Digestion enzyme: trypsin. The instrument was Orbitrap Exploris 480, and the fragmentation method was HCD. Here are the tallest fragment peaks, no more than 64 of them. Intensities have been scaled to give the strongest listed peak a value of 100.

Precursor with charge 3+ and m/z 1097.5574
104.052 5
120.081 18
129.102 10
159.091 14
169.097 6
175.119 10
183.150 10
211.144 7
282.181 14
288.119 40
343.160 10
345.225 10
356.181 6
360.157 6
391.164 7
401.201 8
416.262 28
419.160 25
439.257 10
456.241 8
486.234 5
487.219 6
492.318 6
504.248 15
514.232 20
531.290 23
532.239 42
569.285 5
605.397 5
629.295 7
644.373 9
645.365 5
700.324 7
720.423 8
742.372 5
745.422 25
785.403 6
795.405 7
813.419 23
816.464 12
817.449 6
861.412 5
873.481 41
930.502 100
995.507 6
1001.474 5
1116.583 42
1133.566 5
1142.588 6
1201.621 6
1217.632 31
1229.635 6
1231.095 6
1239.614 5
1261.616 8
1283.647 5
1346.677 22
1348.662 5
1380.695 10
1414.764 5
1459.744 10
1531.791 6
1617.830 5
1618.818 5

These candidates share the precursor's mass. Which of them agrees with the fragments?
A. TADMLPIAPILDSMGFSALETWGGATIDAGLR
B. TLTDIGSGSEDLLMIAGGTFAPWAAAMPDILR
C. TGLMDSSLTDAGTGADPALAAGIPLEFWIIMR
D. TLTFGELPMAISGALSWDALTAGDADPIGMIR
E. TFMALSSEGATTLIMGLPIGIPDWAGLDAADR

The answer is A.

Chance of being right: 99%
Explained peaks: y10 at 930.50; b5 at 532.24; y11 at 1116.58; y9 at 873.48; b3 at 288.12; y12 at 1217.63; y4 at 416.26; b4 at 419.16; y7 at 745.42; y5 at 531.29; b8 at 813.42; y13 at 1346.68; b5-18 at 514.23; immonium F at 120.08; a5 at 504.25; internal PIA at 282.18; immonium W at 159.09; y8 at 816.46; internal LP-28 at 183.15; y14 at 1459.74; y3 at 345.23; internal PILD at 439.26; y1 at 175.12; y6 at 644.37; internal SALE at 401.20; internal LP at 211.14; b8-18 at 795.41; b6 at 629.30; a4 at 391.16; internal PIAPI at 492.32; y24-17(2+) at 1231.10; internal AP at 169.10; internal DML at 360.16; y24(2+) at 1239.61; b7 at 742.37; y16 at 1617.83; immonium M at 104.05